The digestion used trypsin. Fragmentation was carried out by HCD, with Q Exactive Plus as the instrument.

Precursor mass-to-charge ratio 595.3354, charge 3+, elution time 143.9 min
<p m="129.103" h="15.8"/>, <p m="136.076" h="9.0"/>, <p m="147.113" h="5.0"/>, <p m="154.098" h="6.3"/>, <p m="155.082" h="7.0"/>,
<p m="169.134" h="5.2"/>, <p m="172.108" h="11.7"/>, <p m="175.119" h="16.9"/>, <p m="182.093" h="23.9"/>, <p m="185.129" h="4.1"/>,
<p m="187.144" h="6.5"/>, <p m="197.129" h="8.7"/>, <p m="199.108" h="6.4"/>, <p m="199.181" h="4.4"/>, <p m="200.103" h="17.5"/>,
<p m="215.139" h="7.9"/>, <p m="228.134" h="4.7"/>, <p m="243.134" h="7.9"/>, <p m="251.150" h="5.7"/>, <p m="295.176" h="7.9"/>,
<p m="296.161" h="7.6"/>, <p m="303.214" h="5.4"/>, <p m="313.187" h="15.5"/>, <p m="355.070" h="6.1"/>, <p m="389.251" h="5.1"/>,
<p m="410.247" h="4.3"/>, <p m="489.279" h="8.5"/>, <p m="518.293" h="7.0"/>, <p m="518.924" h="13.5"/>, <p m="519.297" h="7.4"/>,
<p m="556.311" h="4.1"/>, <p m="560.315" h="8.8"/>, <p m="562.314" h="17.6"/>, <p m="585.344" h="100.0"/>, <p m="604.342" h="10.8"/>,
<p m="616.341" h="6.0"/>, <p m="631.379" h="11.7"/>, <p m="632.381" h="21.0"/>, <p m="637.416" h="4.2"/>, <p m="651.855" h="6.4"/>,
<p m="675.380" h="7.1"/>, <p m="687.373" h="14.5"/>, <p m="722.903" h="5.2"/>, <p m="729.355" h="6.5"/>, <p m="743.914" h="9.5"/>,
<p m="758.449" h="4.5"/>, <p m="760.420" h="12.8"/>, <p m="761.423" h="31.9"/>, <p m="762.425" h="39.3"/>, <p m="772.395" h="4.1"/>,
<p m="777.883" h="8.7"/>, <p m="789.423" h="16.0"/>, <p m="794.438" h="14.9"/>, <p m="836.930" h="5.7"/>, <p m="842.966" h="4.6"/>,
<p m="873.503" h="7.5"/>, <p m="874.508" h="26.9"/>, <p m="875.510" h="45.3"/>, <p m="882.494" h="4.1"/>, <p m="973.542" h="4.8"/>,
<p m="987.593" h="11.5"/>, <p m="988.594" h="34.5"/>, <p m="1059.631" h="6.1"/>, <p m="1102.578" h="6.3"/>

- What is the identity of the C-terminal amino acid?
  K, lysine.

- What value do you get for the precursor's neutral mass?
  M = (m/z − 1.00728) × 3 = 1782.984 Da.

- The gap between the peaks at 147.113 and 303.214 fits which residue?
  The gap comes to 156.101. The residue that fits is arginine (R), residue mass 156.101.

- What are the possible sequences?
  VPTIATVEALNASVDRK
Reliability: confident

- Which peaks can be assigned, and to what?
  147.113,y1 +K
303.214,y2 +R
604.342,y5 +SVD
675.380,y6 +A
789.423,y7 +N
973.542,y9 +AL
1102.578,y10 +E
651.855,y12^2 +TV
687.373,y13^2 +A
743.914,y14^2 +I
794.438,y15^2 +T
842.966,y16^2 +P
562.314,y16^3
197.129,b2 +VP
882.494,b9
129.103,y1-18
772.395,y7-17
169.134,a2